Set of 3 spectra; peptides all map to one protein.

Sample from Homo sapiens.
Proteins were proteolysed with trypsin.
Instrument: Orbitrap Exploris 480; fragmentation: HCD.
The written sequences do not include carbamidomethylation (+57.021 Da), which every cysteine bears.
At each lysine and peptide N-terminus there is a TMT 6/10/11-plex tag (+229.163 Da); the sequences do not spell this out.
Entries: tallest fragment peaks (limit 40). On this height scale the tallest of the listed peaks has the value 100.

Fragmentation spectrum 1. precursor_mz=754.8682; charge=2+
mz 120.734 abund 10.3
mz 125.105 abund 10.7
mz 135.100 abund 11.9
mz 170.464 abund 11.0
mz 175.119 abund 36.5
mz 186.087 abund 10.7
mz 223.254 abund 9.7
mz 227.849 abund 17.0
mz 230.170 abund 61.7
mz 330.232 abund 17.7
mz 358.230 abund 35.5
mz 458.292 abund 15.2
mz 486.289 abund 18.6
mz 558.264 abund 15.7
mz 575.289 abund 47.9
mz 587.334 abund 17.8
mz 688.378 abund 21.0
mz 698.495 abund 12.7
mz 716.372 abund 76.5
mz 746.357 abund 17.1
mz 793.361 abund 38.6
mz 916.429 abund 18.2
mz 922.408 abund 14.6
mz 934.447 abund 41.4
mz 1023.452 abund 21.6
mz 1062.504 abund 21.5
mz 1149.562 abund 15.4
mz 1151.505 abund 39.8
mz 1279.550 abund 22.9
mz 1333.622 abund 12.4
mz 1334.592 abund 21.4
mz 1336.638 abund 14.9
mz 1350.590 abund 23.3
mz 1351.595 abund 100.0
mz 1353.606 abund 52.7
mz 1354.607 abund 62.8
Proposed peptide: QQTEW(diox)QSGQR
Match probability: 90%
Peaks accounted for: 175.119 is y1, 575.289 is y5, 793.361 is y6, 922.408 is y7, 1023.452 is y8, 1151.505 is y9, 358.230 is b1, 486.289 is b2, 587.334 is b3, 716.372 is b4, 934.447 is b5, 1062.504 is b6, 1334.592 is b9, 558.264 is y5-NH3, 916.429 is b5-H2O, 330.232 is a1, 458.292 is a2, 688.378 is a4, 746.357 is prec-NH3^2, 186.087 is internal GQ, 230.170 is tag ion

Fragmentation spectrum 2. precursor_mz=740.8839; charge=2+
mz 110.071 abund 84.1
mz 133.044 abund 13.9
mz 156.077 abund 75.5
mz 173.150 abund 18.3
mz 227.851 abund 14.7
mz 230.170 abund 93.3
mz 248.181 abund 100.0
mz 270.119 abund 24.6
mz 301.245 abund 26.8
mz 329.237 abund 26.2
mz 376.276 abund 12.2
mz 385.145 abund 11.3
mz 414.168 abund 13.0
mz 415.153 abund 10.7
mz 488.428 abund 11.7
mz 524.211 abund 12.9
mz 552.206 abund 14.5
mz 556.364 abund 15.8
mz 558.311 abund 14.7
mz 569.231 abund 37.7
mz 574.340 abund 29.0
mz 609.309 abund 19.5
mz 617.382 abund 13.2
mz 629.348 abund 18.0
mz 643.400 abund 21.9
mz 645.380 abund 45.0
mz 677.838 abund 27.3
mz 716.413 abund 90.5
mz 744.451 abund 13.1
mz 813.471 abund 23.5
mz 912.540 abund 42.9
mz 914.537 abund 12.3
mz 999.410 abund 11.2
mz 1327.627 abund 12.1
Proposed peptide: VGTSAAPVPSDNH
Match probability: 99%
Peaks accounted for: 156.077 is y1, 270.119 is y2, 385.145 is y3, 569.231 is y5, 329.237 is b1, 574.340 is b4, 645.380 is b5, 716.413 is b6, 813.471 is b7, 912.540 is b8, 552.206 is y5-NH3, 301.245 is a1, 617.382 is a5, 110.071 is imm. H, 230.170 is tag ion

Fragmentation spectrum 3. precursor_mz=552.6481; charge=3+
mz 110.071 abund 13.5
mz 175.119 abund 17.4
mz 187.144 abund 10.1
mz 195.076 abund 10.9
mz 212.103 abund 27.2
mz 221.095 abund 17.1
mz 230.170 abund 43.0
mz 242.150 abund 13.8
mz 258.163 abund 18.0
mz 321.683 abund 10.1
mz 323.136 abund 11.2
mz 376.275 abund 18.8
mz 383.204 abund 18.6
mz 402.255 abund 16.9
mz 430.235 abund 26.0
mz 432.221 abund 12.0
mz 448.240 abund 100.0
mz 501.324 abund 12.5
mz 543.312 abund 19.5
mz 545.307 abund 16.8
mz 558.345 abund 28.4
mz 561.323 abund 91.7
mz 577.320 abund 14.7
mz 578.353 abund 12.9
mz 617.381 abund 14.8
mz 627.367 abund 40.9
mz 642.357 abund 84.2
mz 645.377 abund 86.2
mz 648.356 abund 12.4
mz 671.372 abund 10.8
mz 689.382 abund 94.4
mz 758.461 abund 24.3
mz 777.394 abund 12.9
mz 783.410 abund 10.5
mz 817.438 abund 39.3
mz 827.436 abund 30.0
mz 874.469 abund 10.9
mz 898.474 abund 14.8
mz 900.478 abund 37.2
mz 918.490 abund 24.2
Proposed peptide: ATVGSLAGQPLQER
Match probability: 99%
Peaks accounted for: 175.119 is y1, 432.221 is y3, 545.307 is y4, 642.357 is y5, 321.683 is y5^2, 827.436 is y7, 898.474 is y8, 402.255 is b2, 501.324 is b3, 558.345 is b4, 645.377 is b5, 758.461 is b6, 627.367 is b5-H2O, 617.381 is a5, 242.150 is internal LAG, 230.170 is tag ion

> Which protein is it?
Apolipoprotein E (APOE, P02649).

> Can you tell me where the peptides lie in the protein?
QQTEWQSGQR (34-43), ATVGSLAGQPLQER (211-224), VGTSAAPVPSDNH (305-317).

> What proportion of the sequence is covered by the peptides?
12% coverage, from 37 of 317 residues.